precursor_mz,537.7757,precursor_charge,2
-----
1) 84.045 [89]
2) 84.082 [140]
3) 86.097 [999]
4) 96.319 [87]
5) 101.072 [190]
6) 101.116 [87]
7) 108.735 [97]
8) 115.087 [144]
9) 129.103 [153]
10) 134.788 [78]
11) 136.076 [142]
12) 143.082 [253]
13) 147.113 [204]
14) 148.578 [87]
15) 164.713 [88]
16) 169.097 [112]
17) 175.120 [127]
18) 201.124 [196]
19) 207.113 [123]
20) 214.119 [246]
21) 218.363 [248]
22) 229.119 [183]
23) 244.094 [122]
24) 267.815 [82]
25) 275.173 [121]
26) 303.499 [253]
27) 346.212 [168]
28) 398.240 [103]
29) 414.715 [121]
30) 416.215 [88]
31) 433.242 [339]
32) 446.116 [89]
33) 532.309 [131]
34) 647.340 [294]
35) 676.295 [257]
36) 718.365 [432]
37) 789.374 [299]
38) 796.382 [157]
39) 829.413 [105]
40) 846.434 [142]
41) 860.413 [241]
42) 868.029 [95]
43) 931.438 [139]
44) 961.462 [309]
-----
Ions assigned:
  147.113 y1
  275.173 y2
  346.212 y3
  433.242 y4
  532.309 y5
  647.340 y6
  718.365 y7
  846.434 y8
  961.462 y9
  229.119 b2
  129.103 y1-H2O
  416.215 y4-NH3
  829.413 y8-NH3
  414.715 y8-H2O^2
  201.124 a2
  244.094 internal DQ
  84.045 imm(Q-NH3)
  84.082 imm(K-NH3)
  86.097 imm(L/I)
  101.072 imm(Q)
Best candidate: IDQADVSAQK, 99%
Elemental formula: C44H75N13O18
Calculated monoisotopic mass: 1073.5353 Da
Precursor error: +1.4 ppm
Matched intensity: 55%
Bond coverage: 9 of 9
Species: Drosophila melanogaster
Precursor neutral mass: 1073.537 Da
Order taken from the database: none
Likely also present: AAAALEENER (2+), giving b2 143.082, y1 175.120, b3 214.119, b5 398.240, y5 676.295, y6 789.374, y7 860.413

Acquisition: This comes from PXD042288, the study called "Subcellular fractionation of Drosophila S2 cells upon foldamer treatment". The sample comes from Drosophila melanogaster. Sample conditions: material: cultured cells; medium: Schneider's Drosophila medium; time: 48 h. The proteins underwent trypsin digestion. The mass spectrometer used was Q Exactive HF, with HCD as the fragmentation method.